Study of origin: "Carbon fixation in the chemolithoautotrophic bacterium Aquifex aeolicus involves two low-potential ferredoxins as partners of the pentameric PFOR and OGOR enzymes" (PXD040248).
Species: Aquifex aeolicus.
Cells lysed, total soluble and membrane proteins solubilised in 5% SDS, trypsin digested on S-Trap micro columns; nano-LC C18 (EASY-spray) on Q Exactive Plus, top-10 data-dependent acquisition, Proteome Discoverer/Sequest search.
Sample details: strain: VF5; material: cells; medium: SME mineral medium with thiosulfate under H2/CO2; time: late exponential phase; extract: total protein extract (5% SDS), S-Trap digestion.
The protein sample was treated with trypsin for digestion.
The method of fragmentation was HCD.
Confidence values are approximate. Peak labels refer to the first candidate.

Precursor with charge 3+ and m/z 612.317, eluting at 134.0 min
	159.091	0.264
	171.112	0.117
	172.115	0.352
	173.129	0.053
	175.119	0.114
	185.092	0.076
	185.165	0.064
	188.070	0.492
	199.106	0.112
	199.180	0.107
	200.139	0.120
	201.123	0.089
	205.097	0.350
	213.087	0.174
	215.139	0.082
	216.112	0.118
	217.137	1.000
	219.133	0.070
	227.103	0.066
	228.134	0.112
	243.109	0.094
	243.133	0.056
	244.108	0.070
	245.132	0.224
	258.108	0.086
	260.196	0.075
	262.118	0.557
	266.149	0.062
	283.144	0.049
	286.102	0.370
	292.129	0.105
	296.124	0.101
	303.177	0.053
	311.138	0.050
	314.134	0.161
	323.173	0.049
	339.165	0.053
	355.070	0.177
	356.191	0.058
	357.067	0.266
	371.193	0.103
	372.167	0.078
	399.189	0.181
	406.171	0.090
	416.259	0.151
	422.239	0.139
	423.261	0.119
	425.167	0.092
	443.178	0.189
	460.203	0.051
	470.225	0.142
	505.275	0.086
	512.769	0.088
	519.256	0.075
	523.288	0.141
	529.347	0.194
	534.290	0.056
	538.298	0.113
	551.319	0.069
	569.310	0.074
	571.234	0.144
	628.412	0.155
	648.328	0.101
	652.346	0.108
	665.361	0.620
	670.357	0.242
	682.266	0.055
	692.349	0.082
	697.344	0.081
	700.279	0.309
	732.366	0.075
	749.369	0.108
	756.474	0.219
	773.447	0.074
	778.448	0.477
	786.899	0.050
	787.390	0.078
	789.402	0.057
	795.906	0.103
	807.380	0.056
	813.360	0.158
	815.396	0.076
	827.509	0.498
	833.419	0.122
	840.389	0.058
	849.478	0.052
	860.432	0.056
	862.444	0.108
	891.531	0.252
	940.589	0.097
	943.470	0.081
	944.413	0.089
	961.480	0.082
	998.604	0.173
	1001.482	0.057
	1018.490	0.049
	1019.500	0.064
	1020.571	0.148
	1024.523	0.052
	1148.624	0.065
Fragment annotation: 260.196 y2 +LK; 423.261 y3 +Y; 551.319 y4 +Q; 665.361 y5 +N; 778.448 y6 +I; 891.531 y7 +L; 1020.571 y8 +E; 1148.624 y9 +Q; 795.906 y13^2; 245.132 b2 +MI; 534.290 y4-NH3; 786.899 y13-H2O^2; 787.390 y13-NH3^2; 217.137 a2; 296.124 PDT-H2O internal; 314.134 PDT internal; 356.191 INQ internal; 371.193 QEL internal; 406.171 NQY internal; 443.178 PDTE internal; 519.256 INQY internal; 571.234 PDTEQ internal; 700.279 PDTEQE internal
Top candidate: MIPDTEQELINQYLK
Reliability: good
Close rivals: -
Modified residues: none | Calculated mass: 1833.9183 Da | Bonds covered: 9 of 14 | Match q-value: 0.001 | Protein match: RNA polymerase sigma factor RpoS (rpoS, O67437) | Position in protein: 1-15 | Protein's organism: Aquifex aeolicus | Measured neutral mass: 1833.929 Da | Order not fixed by the main ion series: M1-I2, P3-E6, L14-K15